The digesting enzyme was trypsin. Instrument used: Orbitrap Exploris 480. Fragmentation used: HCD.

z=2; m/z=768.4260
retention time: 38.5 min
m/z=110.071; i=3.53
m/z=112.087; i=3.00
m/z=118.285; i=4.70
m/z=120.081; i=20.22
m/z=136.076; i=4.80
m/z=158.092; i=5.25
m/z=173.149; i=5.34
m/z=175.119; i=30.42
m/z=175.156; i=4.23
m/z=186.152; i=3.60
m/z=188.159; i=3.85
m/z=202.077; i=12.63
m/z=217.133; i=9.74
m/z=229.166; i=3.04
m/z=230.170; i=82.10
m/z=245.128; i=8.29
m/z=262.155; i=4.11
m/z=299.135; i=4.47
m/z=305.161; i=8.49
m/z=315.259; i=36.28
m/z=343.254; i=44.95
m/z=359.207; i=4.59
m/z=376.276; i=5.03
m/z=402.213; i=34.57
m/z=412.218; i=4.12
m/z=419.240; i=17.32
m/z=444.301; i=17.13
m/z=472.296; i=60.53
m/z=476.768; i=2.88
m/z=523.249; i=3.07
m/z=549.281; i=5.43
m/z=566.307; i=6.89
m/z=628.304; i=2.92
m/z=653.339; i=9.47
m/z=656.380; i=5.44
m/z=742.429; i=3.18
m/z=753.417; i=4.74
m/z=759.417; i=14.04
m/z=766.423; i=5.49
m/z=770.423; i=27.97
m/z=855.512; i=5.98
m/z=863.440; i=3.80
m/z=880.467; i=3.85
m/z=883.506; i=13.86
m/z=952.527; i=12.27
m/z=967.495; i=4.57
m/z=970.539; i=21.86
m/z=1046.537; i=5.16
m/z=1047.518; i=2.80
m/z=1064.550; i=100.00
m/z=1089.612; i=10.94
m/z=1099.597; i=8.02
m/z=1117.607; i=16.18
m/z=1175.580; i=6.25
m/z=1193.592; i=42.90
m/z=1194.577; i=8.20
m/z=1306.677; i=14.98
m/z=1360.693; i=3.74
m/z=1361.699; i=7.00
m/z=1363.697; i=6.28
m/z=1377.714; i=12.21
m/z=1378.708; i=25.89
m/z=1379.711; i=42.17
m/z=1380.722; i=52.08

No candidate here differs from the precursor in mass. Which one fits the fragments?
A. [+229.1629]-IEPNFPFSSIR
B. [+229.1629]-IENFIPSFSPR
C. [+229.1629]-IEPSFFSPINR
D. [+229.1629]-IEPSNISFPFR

D, i.e. [+229.1629]-IEPSNISFPFR. Number of matched b and y ions: 6 for A, 6 for B, 8 for C and 16 for D.

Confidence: 99%
Assigned peaks: 112.09 (imm. R-NH3), 120.08 (imm. F), 158.09 (y1-NH3), 175.12 (y1), 217.13 (int. FP-CO), 230.17 (whole tag), 245.13 (int. FP), 299.14 (int. PSN), 305.16 (y2-NH3), 315.26 (a1), 343.25 (b1), 402.21 (y3-NH3), 412.22 (int. PSNI), 419.24 (y3), 444.30 (a2), 472.30 (b2), 549.28 (y4-NH3), 566.31 (y4), 653.34 (y5), 656.38 (b4), 742.43 (a5), 759.42 (precursor-H2O^2), 766.42 (y6), 770.42 (b5), 855.51 (a6), 863.44 (y7-NH3), 880.47 (y7), 883.51 (b6), 952.53 (b7-H2O), 967.50 (y8), 970.54 (b7), 1046.54 (y9-H2O), 1047.52 (y9-NH3), 1064.55 (y9), 1089.61 (a8), 1099.60 (b8-H2O), 1117.61 (b8), 1175.58 (y10-H2O), 1193.59 (y10)